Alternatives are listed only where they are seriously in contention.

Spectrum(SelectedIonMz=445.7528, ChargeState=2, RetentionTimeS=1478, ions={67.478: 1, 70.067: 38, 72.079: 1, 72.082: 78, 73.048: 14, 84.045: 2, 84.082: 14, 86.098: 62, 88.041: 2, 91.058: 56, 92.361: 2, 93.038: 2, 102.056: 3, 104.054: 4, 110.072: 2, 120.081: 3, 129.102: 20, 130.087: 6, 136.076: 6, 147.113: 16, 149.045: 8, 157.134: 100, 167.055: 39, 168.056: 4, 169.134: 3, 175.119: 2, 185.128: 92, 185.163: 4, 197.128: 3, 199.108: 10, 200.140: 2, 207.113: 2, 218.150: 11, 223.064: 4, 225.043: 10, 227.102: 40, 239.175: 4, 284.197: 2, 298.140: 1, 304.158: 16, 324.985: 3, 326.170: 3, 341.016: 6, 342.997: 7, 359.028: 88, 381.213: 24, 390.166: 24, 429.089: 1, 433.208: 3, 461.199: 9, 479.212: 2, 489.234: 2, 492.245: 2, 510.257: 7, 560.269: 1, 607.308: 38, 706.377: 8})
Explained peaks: 147.113 y1+; 218.150 y2+; 381.213 y3+; 510.257 y4+; 607.308 y5+; 304.158 y5++; 706.377 y6+; 185.128 b2+; 284.197 b3+; 129.102 y1-H2O+; 130.087 y1-NH3+; 200.140 y2-H2O+; 492.245 y4-H2O+; 157.134 a2+; 169.134 int(VP-CO); 197.128 int(VP); 199.108 int(PE-CO); 227.102 int(PE); 326.170 int(VPE); 390.166 int(PEY); 489.234 int(VPEY); 70.067 imm. P; 72.082 imm. V; 84.045 imm. E-H2O; 84.082 imm. K-NH3; 86.098 imm. L/I; 102.056 imm. E; 136.076 imm. Y
ID: ALVPEYAK
Certainty: 0.99
Elemental formula: C42H67N9O12 | Calculated monoisotopic mass: 889.4909 Da | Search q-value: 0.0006

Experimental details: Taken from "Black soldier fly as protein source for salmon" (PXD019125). Sample: Salmo salar. The sample: material: skin mucus; time: 7 weeks of feeding. Digestion: trypsin. MS/MS on Q Exactive, fragmentation by HCD.